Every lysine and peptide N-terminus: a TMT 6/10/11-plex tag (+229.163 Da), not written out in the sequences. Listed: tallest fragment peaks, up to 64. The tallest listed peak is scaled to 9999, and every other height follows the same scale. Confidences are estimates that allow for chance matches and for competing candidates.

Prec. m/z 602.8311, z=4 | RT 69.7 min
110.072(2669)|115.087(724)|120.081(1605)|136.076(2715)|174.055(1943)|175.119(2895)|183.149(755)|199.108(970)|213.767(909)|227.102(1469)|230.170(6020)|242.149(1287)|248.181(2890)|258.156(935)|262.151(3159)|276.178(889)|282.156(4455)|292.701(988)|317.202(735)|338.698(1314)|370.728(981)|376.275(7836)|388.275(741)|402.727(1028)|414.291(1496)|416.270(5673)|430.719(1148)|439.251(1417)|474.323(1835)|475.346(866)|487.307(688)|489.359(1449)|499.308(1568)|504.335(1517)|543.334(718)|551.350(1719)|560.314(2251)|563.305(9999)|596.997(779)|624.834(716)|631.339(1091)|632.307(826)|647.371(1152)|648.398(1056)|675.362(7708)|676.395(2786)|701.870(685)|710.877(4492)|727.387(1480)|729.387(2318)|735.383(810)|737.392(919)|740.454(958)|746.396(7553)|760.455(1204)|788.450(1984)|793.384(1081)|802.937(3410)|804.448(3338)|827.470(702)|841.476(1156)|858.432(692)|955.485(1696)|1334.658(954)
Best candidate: SVM[+15.9949]LQIAATELEKEESR
Chance of being right: 0.99
Close rivals: -
PTMs: oxidation on M3
Chemical formula: C97[13C]8H180N24[15N]2O35S
Order not fixed by the main ion series: L11-E12, K13-E15
Identified fragments:
110.072(2669) <?>|115.087(724) <?>|120.081(1605) <?>|136.076(2715) <?>|174.055(1943) <?>|175.119(2895) <y1>|183.149(755) <?>|199.108(970) <?>|213.767(909) <?>|227.102(1469) <?>|230.170(6020) <intact tag>|242.149(1287) <int. LQ>|248.181(2890) <?>|258.156(935) <?>|262.151(3159) <y2>|276.178(889) <?>|282.156(4455) <?>|292.701(988) <?>|317.202(735) <b1>|338.698(1314) <?>|370.728(981) <?>|376.275(7836) <?>|388.275(741) <a2>|402.727(1028) <?>|414.291(1496) <?>|416.270(5673) <b2>|430.719(1148) <?>|439.251(1417) <y5^2+>|474.323(1835) <?>|475.346(866) <?>|487.307(688) <int. EK>|489.359(1449) <?>|499.308(1568) <b3-64>|504.335(1517) <?>|543.334(718) <?>|551.350(1719) <?>|560.314(2251) <y7^2+>|563.305(9999) <b3>|596.997(779) <?>|624.834(716) <y8^2+>|631.339(1091) <?>|632.307(826) <?>|647.371(1152) <?>|648.398(1056) <a4>|675.362(7708) <y9^2+>|676.395(2786) <b4>|701.870(685) <y10-18^2+>|710.877(4492) <y10^2+>|727.387(1480) <?>|729.387(2318) <?>|735.383(810) <?>|737.392(919) <y11-18^2+>|740.454(958) <b5-64>|746.396(7553) <y11^2+>|760.455(1204) <?>|788.450(1984) <?>|793.384(1081) <?>|802.937(3410) <y12^2+>|804.448(3338) <b5>|827.470(702) <?>|841.476(1156) <?>|858.432(692) <?>|955.485(1696) <?>|1334.658(954) <?>

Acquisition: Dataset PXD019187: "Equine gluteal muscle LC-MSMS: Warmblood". Sample organism: Equus caballus. Conditions of this sample: strain: Warmblood; material: gluteus medius muscle; mixed groups: myofibrillar myopathy and control horses in one TMT10 set; extract: RIPA buffer protein extract, tryptic peptides. The proteins underwent trypsin digestion. Analysis was carried out on Q Exactive HF.